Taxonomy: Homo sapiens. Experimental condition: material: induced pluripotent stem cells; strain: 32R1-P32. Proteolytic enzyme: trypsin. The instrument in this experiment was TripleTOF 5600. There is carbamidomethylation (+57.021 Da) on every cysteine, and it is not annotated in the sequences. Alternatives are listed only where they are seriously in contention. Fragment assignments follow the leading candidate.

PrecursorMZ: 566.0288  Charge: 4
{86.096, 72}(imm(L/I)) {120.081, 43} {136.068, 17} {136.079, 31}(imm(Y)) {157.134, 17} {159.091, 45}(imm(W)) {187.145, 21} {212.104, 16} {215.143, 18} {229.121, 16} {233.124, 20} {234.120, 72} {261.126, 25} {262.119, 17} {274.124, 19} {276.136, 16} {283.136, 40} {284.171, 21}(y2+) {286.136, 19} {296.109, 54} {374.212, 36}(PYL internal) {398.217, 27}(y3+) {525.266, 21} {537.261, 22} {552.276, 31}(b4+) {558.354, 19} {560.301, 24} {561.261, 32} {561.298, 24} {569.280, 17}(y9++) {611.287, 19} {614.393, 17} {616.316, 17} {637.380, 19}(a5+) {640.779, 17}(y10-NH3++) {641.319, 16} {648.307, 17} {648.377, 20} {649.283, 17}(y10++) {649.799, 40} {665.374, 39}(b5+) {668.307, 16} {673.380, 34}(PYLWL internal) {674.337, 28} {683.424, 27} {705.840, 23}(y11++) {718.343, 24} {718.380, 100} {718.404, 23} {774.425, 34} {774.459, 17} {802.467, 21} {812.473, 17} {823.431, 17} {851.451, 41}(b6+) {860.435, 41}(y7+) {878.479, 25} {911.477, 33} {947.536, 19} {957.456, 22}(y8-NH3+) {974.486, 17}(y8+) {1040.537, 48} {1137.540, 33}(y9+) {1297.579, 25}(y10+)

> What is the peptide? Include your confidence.
KYPYLWLCYNGEIYNHK
Match confidence: 0.99

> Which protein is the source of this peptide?
Asparagine synthetase [glutamine-hydrolyzing] (ASNS, P08243), residues 66 to 82.